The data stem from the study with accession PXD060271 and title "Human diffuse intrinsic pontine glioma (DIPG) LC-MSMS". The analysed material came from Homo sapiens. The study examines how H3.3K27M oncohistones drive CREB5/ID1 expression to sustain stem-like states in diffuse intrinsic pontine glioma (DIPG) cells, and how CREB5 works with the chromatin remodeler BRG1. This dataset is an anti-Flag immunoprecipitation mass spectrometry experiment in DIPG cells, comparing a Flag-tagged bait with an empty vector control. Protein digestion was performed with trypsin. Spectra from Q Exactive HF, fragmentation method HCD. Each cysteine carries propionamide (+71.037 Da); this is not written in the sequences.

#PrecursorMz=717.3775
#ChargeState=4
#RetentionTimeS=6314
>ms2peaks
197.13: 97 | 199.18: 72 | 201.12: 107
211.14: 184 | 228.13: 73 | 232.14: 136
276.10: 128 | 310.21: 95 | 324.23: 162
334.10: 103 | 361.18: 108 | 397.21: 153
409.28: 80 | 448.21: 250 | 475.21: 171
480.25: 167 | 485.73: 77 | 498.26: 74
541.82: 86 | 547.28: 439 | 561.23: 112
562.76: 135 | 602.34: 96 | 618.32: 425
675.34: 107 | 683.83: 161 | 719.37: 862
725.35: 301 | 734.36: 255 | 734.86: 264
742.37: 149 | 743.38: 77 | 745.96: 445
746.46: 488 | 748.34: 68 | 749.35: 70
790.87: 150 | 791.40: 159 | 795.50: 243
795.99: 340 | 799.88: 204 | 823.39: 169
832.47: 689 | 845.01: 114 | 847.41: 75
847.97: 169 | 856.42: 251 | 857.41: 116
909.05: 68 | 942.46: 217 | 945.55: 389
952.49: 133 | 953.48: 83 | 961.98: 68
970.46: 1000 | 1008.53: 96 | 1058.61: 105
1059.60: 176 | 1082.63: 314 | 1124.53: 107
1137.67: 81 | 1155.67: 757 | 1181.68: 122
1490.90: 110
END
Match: CGSRPPPGFPGLETMLPLLLTAVSEGR (confidence 0.99)
Modifications: only the fixed ones | Formula: C127H208N34O37S2 | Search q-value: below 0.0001 | Source protein: Multifunctional protein CAD (CAD, P27708) | Residues: 1696-1722 | Organism: Homo sapiens | Precursor neutral mass: 2865.481 Da
Matched peaks: 970.46: b9, 719.37: y7, 1155.67: y11, 832.47: y8, 547.28: y5, 618.32: y6, 945.55: y9, 725.35: b14-H2O²⁺, 734.86: b14²⁺ M+1, 734.36: b14²⁺, 856.42: b16²⁺, 448.21: y4, 942.46: a9, 799.88: b15²⁺, 211.14: internal LP, 475.21: b4, 823.39: b8, 324.23: internal LPL, 683.83: b13²⁺, 397.21: internal PGLE, 790.87: b15-H2O²⁺, 232.14: y2, 562.76: b11²⁺, 952.49: b18-H2O²⁺, 361.18: y3, 1124.53: b11, 1058.61: y10, 1137.67: y11-H2O, 485.73: b9²⁺, 847.41: b16-H2O²⁺, 749.35: b7-NH3